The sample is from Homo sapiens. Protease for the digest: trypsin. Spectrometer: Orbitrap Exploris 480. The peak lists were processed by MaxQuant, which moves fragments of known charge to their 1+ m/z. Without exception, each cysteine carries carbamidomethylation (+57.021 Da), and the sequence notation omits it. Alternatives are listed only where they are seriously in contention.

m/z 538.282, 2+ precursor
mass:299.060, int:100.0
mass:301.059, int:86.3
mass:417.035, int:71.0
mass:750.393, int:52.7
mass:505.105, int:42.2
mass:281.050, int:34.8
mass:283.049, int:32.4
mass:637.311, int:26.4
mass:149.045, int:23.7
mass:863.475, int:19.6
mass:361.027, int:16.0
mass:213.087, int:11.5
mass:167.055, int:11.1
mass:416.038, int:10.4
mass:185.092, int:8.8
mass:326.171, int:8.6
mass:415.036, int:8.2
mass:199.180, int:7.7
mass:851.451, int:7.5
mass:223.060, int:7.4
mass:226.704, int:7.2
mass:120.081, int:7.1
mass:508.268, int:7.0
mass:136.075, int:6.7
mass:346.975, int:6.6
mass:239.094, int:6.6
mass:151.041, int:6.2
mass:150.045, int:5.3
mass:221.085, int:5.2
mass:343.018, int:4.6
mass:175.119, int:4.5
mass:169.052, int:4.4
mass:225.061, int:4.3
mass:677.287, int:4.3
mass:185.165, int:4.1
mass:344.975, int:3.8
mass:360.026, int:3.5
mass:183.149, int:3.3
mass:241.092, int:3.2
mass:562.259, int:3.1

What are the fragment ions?
m/z 750.39: y5
m/z 637.31: y4
m/z 863.48: y6
m/z 213.09: b2
m/z 185.09: a2
m/z 326.17: b3
m/z 120.08: imm(F)
m/z 508.27: y3
m/z 175.12: y1

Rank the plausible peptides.
DPILEFWR (very high)

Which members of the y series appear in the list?
y1, y3, y4, y5 and y6.

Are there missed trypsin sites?
No missed sites.

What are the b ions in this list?
b2 and b3.